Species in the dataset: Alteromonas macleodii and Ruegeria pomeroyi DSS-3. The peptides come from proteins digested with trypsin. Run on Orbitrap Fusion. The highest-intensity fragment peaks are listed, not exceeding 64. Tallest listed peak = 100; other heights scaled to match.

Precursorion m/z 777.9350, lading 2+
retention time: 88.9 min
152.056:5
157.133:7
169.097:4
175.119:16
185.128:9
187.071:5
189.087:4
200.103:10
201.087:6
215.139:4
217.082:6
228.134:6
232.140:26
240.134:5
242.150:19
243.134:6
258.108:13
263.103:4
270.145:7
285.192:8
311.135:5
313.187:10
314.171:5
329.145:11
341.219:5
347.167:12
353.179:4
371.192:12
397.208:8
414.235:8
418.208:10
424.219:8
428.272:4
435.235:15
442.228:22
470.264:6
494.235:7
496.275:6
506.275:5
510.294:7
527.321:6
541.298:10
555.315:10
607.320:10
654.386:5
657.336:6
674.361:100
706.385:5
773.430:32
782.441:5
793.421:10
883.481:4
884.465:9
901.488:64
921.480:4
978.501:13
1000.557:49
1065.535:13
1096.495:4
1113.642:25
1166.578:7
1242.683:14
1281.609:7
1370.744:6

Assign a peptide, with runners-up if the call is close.
LAGAELVQVPAAPYR (0.99)

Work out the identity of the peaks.
y1 = 175.119, y3 = 435.235, y4 = 506.275, y6 = 674.361, y7 = 773.430, y8 = 901.488, y9 = 1000.557, y10 = 1113.642, y11 = 1242.683, y13 = 1370.744, b2 = 185.128, b3 = 242.150, b4 = 313.187, b5 = 442.228, b6 = 555.315, b7 = 654.386, b8 = 782.441, y3-17 = 418.208, y6-17 = 657.336, y8-17 = 884.465, b5-18 = 424.219, a2 = 157.133, a4 = 285.192, a5 = 414.235, a6 = 527.321, PA internal = 169.097, AGA internal = 200.103, AE internal = 201.087, EL-28 internal = 215.139, VQ internal = 228.134, PAA internal = 240.134, EL internal = 243.134, GAE internal = 258.108, AEL internal = 314.171, AGAE internal = 329.145, LVQ internal = 341.219, GAEL internal = 371.192, ELVQ internal = 470.264
Apparently also in the isolation window: AGFDTSGQSVLFDGR, charge 2, m/z 778.87; its peaks: y2 = 232.140, y3 = 347.167, y4 = 494.235, y5 = 607.320, y6 = 706.385, y7 = 793.421, y8 = 921.480, y9 = 978.501, y10 = 1065.535, y11 = 1166.578, y12 = 1281.609